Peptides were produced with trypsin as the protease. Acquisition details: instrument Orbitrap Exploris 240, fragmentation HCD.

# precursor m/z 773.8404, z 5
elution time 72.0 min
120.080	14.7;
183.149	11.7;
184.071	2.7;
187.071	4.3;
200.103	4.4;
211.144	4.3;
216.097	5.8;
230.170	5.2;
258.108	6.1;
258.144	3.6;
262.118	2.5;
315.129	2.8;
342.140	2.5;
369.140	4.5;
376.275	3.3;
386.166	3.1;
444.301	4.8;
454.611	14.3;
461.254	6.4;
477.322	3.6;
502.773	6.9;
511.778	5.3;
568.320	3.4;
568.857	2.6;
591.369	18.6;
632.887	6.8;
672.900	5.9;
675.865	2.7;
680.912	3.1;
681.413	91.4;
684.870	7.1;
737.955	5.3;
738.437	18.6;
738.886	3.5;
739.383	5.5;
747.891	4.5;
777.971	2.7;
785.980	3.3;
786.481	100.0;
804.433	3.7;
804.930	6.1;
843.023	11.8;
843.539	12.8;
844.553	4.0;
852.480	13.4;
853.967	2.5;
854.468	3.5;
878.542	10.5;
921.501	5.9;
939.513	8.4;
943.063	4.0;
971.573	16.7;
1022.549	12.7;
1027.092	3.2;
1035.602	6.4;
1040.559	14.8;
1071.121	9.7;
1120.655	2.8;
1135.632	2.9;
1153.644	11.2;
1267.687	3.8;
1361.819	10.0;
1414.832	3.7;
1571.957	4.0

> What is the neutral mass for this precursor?
The value is 3864.166 Da, the product of (m/z − 1.00728) and 5.

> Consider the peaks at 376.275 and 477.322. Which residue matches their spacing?
The residue matching the gap of 101.047 is threonine (T), residue mass 101.048.

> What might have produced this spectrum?
(tmt)-LTFFNSTLNTSGLVAQGEALPIPGAHRPGLVTK(tmt) (confidence 99%)

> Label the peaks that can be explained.
- 120.080: immonium F
- 183.149: internal-LP-CO
- 187.071: internal-GE
- 200.103: internal-AQ
- 211.144: internal-LP
- 216.097: internal-NT
- 230.170: whole tag
- 258.108: internal-GEA
- 258.144: internal-SGL
- 262.118: internal-FN
- 315.129: internal-QGE
- 376.275: y1
- 386.166: internal-AQGE
- 444.301: b2
- 454.611: y11(3+)
- 477.322: y2
- 568.857: y8(2+)
- 591.369: b3
- 632.887: y10(2+)
- 672.900: y11-NH3(2+)
- 681.413: y11(2+)
- 737.955: y12(2+)
- 738.437: b4
- 777.971: y13-NH3(2+)
- 786.481: y13(2+)
- 843.023: y14(2+)
- 852.480: b5
- 878.542: y15(2+)
- 921.501: b6-H2O
- 939.513: b6
- 943.063: y16(2+)
- 971.573: y17(2+)
- 1022.549: b7-H2O
- 1027.092: y18-NH3(2+)
- 1035.602: y18(2+)
- 1040.559: b7
- 1071.121: y19(2+)
- 1120.655: y20(2+)
- 1135.632: b8-H2O
- 1153.644: b8
- 1267.687: b9
- 1361.819: y11
- 1571.957: y13

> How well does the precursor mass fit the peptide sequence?
The calculated value is m/z 773.8406, and the resulting error is -0.3 ppm.

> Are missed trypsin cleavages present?
No missed cleavages.